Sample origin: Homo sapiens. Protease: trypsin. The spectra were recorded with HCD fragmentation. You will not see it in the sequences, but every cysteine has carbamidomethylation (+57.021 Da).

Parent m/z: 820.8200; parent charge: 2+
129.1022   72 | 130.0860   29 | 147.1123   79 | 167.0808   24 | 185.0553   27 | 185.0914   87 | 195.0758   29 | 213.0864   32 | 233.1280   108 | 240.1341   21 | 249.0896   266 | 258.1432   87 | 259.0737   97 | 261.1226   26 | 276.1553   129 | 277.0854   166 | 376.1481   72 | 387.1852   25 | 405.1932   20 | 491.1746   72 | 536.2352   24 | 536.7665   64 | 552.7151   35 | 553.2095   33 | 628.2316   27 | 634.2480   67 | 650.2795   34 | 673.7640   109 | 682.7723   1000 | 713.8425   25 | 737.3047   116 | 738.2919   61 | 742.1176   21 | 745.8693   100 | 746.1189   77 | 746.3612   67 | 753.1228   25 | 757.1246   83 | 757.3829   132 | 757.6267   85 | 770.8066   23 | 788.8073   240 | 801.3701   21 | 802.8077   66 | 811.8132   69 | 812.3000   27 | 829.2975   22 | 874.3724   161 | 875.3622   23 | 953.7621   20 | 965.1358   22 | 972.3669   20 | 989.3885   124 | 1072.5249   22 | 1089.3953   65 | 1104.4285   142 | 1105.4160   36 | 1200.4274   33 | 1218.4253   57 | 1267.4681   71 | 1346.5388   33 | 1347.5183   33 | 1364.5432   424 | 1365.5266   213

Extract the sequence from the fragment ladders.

The precursor at m/z 820.8200, charge 2+, has a neutral mass of 1639.625 Da.

Reading from the C-terminal end, the y series starts at water plus a proton (19.018):
y1 147.1123: +128.0945 = K
y2 276.1553: +129.0430 = E
y3 405.1932: +129.0379 = E
y4 536.2352: +131.0420 = M
y5 650.2795: +114.0443 = N
y6 737.3047: +87.0252 = S
y7 874.3724: +137.0677 = H
y8 989.3885: +115.0161 = D
y9 1104.4285: +115.0400 = D
y11 1364.5432: +260.1147 = tentatively L/I + M(+15.99), or P + Y, order unknown
MH+ - last y ion: 276.09 = tentatively E + M(+15.99), order unknown

Together the steps give [276.09 Da][260.1147 Da]DDHSNMEEK, with each open stretch written as its mass.

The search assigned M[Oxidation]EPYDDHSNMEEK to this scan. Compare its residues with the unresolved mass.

- M[Oxidation]E: calculated 276.078, observed 276.09
- PY: calculated 260.116, observed 260.1147
Total: 1639.613 Da calculated, 1639.625 Da from the precursor.

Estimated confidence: probable, 90%
Peak identities: 129.1022 is y1-H2O; 130.0860 is y1-NH3; 147.1123 is y1; 213.0864 is b2-CH4SO; 233.1280 is PY-CO internal; 249.0896 is a2; 258.1432 is y2-H2O; 259.0737 is b2-H2O; 261.1226 is PY internal; 276.1553 is y2; 277.0854 is b2; 376.1481 is PYD internal; 387.1852 is y3-H2O; 405.1932 is y3; 491.1746 is PYDD internal; 536.2352 is y4; 552.7151 is y9++; 628.2316 is PYDDH internal; 634.2480 is y10++; 650.2795 is y5; 673.7640 is y11-H2O++; 682.7723 is y11++; 737.3047 is y6; 738.2919 is y12-H2O++; 788.8073 is prec-CH4SO++; 811.8132 is prec-H2O++; 812.3000 is prec-NH3++; 874.3724 is y7; 972.3669 is y8-NH3; 989.3885 is y8; 1104.4285 is y9; 1218.4253 is b10-H2O; 1267.4681 is y10; 1346.5388 is y11-H2O; 1347.5183 is y11-NH3; 1364.5432 is y11